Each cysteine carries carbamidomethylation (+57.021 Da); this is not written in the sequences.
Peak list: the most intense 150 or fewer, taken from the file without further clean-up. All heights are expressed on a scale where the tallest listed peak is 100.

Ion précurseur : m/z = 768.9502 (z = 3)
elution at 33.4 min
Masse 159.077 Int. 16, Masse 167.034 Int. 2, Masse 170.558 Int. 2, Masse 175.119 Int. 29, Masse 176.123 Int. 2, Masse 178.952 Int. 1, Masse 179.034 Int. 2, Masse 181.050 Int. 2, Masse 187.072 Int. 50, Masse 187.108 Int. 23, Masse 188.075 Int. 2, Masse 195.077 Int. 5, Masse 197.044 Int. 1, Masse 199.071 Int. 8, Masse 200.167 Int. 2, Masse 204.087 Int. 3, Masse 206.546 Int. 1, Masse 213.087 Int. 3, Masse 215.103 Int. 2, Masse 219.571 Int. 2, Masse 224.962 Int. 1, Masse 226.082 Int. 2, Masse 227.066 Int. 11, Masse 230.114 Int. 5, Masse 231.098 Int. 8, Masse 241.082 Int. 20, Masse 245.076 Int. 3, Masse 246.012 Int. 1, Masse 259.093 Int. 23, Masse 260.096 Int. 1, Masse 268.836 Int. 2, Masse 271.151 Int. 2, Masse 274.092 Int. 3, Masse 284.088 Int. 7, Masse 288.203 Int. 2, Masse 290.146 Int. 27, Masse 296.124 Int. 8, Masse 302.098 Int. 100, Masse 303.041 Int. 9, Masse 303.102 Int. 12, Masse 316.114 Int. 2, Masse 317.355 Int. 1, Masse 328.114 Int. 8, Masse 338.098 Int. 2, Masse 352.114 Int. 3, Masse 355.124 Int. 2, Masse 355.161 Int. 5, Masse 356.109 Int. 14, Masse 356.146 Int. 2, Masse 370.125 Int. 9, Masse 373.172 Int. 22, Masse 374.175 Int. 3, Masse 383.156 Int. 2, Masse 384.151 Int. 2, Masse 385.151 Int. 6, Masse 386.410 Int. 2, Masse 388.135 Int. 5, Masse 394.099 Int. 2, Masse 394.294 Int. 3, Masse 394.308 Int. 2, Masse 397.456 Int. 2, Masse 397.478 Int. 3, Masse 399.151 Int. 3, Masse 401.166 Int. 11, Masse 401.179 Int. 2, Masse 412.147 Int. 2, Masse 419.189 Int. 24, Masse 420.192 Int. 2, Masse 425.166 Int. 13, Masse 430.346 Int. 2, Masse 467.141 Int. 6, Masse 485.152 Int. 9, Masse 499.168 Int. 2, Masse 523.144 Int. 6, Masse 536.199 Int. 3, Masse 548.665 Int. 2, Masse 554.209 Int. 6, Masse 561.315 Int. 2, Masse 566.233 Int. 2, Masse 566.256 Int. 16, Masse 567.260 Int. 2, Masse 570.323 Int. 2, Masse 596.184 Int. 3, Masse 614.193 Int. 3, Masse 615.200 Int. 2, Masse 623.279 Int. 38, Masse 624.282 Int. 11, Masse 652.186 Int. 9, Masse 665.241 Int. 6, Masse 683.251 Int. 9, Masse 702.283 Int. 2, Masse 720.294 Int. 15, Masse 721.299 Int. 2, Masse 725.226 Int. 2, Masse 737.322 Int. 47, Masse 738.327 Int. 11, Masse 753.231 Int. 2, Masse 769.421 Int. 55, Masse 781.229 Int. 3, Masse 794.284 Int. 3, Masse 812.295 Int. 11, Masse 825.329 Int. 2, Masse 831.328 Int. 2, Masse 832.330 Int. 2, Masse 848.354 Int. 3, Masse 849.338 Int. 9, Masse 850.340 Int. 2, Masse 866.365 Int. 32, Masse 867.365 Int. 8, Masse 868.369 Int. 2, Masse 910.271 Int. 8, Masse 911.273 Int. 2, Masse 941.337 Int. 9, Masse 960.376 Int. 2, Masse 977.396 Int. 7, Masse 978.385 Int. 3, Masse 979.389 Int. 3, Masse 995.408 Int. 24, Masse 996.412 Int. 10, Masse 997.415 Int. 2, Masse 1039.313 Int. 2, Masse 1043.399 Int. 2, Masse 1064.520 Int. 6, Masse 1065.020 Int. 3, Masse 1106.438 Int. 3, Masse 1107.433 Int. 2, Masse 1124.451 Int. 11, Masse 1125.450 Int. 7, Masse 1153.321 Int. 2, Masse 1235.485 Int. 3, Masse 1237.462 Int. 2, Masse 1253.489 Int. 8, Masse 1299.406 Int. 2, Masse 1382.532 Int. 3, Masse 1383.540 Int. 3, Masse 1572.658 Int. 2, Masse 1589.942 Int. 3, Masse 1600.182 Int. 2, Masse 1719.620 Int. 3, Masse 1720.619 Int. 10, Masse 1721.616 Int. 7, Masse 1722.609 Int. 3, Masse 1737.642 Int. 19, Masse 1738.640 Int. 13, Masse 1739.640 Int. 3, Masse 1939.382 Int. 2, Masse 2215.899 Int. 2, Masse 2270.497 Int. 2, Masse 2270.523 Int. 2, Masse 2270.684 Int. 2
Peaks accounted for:
y1 +R	175.119
y2 +D	290.146
y3 +E	419.189
y4 +F	566.256
y5 +G	623.279
y6 +N	737.322
y7 +E	866.365
y8 +E	995.408
y9 +E	1124.451
y10 +E	1253.489
y11 +E	1382.532
b2 +GE	187.072
b3 +D	302.098
b4 +V	401.166
y3-18	401.179
y6-17	720.294
y7-18	848.354
y7-17	849.338
y8-18	977.396
y8-17	978.385
y9-18	1106.438
y10-18	1235.485
y11-17^2+	683.251
y13-17^2+	812.295
b3-18	284.088
b4-18	383.156
b8-98	825.329
a2	159.077
a4	373.172
internal DV-28	187.108
internal DV	215.103
internal ED-18	227.066
internal EE-28	231.098
internal EE-18	241.082
internal ED	245.076
internal EE	259.093
internal EEE-18	370.125
internal EEE	388.135
internal PS[Phospho]E	394.099
internal PS[Phospho]EE	523.144
internal PS[Phospho]EEE	652.186
internal PS[Phospho]EEEE	781.229
y1 M+1	176.123
b2 M+1	188.075
internal EE M+1	260.096
b3 M+1	303.102
a4 M+1	374.175
y3 M+1	420.192
y4 M+1	567.260
y5 M+1	624.282
y6-17 M+1	721.299
y6 M+1	738.327
y7-17 M+1	850.340
y7 M+1	867.365
y7 M+2	868.369
y8-17 M+1	979.389
y8 M+1	996.412
y8 M+2	997.415
y9-18 M+1	1107.433
y9 M+1	1125.450
y11 M+1	1383.540
Proposed peptides:
1. GEDVPS[Phospho]EEEEEEENGFEDR - 99%
Modifications: phosphorylation on S6
Elemental formula: C89H130N23O47P
Theoretical neutral mass: 2303.8227 Da
Precursor error: +2.6 ppm
Protein match: RNA-binding protein NOB1 (NOB1, Q9ULX3)
Location: 179-197
Precursor neutral mass: 2303.829 Da
Order not shown by the fragments: G1-E2, P5-E8

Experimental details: Organism(s): Homo sapiens. The enzyme used for digestion was trypsin. MS/MS on Q Exactive HF, fragmentation by CID.